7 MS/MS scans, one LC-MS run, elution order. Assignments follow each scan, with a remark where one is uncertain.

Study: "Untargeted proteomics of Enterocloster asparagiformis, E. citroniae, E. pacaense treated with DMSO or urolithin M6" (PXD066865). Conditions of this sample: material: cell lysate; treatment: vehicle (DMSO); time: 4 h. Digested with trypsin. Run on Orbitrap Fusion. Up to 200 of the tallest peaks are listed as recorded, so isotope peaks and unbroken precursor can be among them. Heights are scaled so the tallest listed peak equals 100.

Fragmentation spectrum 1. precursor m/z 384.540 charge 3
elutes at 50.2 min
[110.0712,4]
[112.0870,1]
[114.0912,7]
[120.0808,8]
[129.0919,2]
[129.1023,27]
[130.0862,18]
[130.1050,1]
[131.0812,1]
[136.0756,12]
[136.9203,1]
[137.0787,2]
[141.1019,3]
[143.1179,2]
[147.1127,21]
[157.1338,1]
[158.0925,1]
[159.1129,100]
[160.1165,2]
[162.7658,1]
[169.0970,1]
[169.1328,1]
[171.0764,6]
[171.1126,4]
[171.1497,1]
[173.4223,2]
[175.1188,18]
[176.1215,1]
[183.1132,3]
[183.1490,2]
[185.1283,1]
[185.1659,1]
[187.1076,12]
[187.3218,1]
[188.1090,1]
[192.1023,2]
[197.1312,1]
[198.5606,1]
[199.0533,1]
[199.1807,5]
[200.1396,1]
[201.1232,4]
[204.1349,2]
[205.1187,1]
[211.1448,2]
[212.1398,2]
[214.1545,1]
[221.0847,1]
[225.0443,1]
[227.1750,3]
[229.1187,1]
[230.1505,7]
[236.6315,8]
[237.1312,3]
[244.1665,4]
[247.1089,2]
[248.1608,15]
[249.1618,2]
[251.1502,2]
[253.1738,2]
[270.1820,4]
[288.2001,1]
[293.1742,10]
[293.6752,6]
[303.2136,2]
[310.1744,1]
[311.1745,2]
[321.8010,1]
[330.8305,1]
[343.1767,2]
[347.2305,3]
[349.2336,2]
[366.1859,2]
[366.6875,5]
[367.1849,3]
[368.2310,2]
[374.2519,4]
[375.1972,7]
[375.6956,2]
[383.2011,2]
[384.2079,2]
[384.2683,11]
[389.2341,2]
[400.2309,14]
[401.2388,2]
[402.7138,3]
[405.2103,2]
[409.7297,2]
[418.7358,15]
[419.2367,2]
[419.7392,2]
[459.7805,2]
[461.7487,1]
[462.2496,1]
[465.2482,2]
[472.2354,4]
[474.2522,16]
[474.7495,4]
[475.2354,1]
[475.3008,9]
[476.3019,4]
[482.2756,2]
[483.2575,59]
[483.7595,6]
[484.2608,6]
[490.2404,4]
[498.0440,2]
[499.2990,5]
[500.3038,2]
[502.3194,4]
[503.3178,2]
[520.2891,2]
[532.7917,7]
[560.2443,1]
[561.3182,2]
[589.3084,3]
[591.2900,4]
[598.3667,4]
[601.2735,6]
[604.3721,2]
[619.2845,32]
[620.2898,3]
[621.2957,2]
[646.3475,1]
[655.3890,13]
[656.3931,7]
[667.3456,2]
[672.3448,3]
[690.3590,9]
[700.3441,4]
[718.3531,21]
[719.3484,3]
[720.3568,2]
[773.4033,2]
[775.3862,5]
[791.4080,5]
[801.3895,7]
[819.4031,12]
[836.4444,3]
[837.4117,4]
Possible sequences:
  SVEGRFEVTK (prob. 0.90)
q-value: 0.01
Measured neutral mass: 1150.598 Da
Peak identities: 147.11 (y1+), 248.16 (y2+), 347.23 (y3+), 418.74 (y7++), 483.26 (y8++), 532.79 (y9++), 187.11 (b2+), 129.10 (y1-H2O+), 130.09 (y1-NH3+), 230.15 (y2-H2O+), 409.73 (y7-H2O++), 474.25 (y8-H2O++), 169.10 (b2-H2O+), 159.11 (a2+), 183.11 (internal VT-H2O), 201.12 (internal VT), 229.12 (internal VE), 490.24 (internal EGRF), 112.09 (imm R-NH3), 120.08 (imm F), 130.11 (y1-H2O+ isotope), 160.12 (a2+ isotope), 188.11 (b2+ isotope), 249.16 (y2+ isotope), 419.24 (y7++ isotope), 419.74 (y7++ 2nd isotope), 474.75 (y8-H2O++ isotope), 483.76 (y8++ isotope), 484.26 (y8++ 2nd isotope)
Probably mixed in: IGVVPQR (2+), giving 171.11 (b2+), 175.12 (y1+), 270.18 (b3+), 400.23 (y3+), 499.30 (y4+), 598.37 (y5+), 655.39 (y6+)

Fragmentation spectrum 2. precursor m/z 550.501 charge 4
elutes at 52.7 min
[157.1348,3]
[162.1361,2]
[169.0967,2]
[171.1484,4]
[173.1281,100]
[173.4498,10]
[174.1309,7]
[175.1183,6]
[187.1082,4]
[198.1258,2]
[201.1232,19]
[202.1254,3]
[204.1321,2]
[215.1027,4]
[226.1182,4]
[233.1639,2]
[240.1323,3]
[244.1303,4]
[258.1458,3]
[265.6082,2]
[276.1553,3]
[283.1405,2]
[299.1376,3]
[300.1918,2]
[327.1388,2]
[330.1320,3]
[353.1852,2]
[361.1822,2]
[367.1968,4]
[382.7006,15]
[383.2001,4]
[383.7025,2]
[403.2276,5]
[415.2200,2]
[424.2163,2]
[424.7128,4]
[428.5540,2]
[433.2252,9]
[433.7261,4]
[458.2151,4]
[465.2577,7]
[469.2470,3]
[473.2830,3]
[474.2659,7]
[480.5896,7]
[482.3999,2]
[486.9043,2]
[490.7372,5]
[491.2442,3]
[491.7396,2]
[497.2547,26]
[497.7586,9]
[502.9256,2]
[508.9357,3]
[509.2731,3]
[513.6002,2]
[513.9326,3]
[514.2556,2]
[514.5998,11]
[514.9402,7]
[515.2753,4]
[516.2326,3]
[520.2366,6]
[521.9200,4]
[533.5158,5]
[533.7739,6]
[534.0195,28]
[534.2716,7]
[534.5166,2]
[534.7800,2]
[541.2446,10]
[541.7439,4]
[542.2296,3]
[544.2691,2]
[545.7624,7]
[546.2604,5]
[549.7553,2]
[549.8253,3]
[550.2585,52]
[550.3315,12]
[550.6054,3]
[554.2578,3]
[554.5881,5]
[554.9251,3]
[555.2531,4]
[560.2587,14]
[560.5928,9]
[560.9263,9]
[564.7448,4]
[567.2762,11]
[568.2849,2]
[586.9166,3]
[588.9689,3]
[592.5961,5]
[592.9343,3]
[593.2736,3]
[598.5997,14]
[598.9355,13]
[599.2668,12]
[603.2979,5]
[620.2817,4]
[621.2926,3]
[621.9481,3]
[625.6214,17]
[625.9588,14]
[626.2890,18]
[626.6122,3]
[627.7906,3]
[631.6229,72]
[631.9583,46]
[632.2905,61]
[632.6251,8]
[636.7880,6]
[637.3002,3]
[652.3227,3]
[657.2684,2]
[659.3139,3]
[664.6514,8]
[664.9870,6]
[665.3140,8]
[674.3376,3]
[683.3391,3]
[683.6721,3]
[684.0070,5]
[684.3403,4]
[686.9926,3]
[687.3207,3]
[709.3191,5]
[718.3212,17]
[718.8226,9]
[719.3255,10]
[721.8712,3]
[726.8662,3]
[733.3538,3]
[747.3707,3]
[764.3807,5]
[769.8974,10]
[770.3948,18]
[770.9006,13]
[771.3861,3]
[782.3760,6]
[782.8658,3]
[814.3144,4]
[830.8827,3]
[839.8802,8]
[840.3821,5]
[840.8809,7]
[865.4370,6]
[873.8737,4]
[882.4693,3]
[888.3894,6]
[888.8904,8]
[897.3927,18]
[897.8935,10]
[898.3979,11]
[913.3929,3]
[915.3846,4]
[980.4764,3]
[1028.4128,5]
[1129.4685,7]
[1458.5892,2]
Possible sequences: unassigned
Measured neutral mass: 2197.975 Da

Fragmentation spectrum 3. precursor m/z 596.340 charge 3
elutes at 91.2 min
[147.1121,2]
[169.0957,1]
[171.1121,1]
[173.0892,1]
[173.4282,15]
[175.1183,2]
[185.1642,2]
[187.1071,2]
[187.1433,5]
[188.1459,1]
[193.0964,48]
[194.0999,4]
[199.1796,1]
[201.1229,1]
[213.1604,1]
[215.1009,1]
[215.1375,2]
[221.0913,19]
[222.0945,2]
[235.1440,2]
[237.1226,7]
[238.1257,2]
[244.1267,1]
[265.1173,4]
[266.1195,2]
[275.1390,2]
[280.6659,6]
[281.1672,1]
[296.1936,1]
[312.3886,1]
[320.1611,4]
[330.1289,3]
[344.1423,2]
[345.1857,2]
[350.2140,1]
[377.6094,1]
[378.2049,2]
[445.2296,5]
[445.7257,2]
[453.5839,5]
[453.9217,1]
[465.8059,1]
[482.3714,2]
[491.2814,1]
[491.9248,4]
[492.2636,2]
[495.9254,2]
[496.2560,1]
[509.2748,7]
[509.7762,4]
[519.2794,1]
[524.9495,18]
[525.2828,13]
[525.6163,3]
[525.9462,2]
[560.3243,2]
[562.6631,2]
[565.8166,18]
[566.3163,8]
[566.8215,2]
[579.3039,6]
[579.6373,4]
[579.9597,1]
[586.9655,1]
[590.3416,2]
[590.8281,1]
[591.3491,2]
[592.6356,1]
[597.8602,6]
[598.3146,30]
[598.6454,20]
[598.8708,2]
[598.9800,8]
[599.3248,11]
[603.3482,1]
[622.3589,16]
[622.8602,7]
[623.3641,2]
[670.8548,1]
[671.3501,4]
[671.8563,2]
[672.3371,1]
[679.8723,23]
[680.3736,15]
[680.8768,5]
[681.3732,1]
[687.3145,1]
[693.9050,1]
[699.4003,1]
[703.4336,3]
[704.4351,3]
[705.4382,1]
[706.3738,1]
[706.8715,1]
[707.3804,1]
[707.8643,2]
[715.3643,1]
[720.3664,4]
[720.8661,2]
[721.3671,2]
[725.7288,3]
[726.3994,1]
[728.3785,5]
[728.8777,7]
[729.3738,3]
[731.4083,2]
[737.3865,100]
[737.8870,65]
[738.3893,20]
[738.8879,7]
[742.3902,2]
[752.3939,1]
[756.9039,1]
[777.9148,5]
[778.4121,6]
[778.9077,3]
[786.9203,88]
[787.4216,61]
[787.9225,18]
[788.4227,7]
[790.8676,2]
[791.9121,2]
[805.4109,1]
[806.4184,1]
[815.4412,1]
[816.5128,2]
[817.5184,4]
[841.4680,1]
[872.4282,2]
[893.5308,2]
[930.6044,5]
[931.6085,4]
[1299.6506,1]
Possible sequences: no confident match
Measured neutral mass: 1785.998 Da

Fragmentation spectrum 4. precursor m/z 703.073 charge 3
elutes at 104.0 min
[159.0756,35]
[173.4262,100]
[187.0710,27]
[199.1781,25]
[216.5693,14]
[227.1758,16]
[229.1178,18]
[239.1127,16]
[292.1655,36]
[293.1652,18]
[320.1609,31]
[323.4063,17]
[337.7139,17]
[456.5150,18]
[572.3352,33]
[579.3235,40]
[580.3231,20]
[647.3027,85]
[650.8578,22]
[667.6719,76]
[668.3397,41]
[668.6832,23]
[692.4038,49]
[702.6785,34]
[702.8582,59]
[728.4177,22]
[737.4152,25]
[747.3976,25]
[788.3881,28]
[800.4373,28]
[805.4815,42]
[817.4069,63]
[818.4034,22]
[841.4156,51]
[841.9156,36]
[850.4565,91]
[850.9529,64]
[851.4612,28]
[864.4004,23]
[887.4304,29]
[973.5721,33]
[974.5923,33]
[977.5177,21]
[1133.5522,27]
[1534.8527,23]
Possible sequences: none found
Measured neutral mass: 2106.197 Da

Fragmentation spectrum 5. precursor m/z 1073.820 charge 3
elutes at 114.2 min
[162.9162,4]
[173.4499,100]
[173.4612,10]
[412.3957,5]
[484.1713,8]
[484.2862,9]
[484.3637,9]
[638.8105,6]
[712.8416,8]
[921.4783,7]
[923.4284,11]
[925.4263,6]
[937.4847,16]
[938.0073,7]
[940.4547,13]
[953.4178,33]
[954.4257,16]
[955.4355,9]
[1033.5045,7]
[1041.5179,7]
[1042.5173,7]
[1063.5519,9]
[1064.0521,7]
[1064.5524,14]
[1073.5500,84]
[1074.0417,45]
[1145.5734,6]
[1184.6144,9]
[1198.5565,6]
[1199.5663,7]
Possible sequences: no reliable match
Measured neutral mass: 3218.438 Da

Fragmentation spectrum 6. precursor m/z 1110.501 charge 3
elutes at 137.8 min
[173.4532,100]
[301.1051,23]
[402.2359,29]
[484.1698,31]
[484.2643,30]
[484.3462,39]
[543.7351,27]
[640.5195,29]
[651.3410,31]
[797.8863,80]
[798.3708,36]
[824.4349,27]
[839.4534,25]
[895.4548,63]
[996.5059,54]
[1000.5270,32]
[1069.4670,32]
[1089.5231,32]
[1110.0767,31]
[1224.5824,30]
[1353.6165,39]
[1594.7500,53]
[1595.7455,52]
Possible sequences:
  QSGGHGQYGDVIMEFEPSGDLETPFVFEEK (prob. 0.60)
  none of these (prob. 0.40)
Measured neutral mass: 3328.481 Da
Peak identities: 651.34 (y5+), 895.45 (y7+), 996.51 (y8+), 1594.75 (y14+), 797.89 (y14++), 543.74 (b11++), 1595.75 (y14+ isotope)

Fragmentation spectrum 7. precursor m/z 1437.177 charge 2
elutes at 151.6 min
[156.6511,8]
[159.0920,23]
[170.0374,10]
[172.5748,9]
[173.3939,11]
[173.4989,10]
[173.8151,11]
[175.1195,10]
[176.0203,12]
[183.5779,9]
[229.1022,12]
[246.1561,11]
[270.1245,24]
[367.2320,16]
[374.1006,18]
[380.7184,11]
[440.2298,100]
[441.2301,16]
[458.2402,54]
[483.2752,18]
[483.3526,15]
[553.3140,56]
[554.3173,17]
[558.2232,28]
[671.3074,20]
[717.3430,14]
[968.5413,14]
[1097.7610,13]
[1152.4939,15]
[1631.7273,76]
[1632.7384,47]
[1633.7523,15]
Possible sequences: not identified
Measured neutral mass: 2872.339 Da